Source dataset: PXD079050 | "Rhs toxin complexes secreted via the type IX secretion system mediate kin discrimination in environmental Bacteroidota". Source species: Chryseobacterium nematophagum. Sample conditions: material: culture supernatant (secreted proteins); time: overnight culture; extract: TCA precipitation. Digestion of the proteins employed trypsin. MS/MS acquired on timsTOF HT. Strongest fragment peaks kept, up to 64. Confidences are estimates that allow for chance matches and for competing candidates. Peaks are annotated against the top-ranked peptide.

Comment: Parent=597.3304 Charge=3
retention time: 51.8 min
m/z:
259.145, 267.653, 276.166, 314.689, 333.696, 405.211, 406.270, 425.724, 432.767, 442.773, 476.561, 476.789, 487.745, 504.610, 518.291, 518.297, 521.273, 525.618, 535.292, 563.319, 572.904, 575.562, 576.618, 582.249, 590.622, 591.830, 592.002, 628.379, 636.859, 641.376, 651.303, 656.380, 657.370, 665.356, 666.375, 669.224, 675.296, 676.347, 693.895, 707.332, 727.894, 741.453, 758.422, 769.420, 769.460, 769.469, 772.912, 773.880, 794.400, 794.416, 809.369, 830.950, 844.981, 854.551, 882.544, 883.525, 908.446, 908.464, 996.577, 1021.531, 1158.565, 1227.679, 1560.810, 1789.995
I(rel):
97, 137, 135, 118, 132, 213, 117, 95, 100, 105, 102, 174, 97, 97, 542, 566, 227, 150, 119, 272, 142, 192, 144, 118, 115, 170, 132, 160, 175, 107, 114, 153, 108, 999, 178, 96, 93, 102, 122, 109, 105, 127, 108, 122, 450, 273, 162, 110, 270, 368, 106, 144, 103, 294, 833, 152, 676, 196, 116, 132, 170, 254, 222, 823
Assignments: 276.17 -> y2, 405.21 -> y3, 518.29 -> y4, 665.36 -> y5, 794.40 -> y6, 908.45 -> y7, 1021.53 -> y8, 656.38 -> b5, 769.46 -> b6, 882.54 -> b7, 996.58 -> b8, 563.32 -> b9^2+, 636.86 -> b10^2+, 259.15 -> y2-17, 432.77 -> b7-18^2+, 628.38 -> a5, 854.55 -> a7
Interpretation: KRIEELLNEFLETR - 99%
Molecular formula: C79H132N22O25
Error: -2.2 ppm
Explained intensity: 42%
Backbone bonds with an ion: 8 of 13
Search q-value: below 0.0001
Protein's organism: Chryseobacterium nematophagum
Observed mass: 1788.969 Da